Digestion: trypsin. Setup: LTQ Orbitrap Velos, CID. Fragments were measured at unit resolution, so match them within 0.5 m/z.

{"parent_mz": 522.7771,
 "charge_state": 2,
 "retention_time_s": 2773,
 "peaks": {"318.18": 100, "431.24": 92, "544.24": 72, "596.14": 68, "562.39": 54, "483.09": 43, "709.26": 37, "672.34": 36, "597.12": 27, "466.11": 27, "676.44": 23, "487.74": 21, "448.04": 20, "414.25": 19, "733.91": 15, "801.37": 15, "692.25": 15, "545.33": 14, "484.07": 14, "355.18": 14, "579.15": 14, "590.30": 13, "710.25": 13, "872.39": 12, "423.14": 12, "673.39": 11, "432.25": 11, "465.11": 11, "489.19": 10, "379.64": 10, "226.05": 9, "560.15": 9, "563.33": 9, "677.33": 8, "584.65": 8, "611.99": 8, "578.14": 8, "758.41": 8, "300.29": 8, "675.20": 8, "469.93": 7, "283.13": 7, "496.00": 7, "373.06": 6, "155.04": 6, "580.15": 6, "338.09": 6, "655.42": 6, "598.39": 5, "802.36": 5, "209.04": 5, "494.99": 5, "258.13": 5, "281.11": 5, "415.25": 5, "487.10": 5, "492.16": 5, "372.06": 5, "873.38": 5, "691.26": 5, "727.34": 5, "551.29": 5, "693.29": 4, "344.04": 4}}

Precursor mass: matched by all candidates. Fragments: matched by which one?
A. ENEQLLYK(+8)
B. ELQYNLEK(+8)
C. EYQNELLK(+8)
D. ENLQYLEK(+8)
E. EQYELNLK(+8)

(A)
Series b and y, matched ions: 8 for A, 3 for B, 1 for C, 4 for D and 3 for E.

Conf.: 0.99
Peak assignments: 155.04 is y1, 226.05 is b2-H2O, 318.18 is y2, 373.06 is b3, 414.25 is y3-NH3, 415.25 is y3-NH3+i, 431.24 is y3, 432.25 is y3+i, 483.09 is b4-H2O, 544.24 is y4, 545.33 is y4+i, 596.14 is b5-H2O, 597.12 is b5-H2O+i, 655.42 is y5-NH3, 672.34 is y5, 673.39 is y5+i, 709.26 is b6-H2O, 727.34 is b6, 801.37 is y6, 802.36 is y6+i, 872.39 is b7-H2O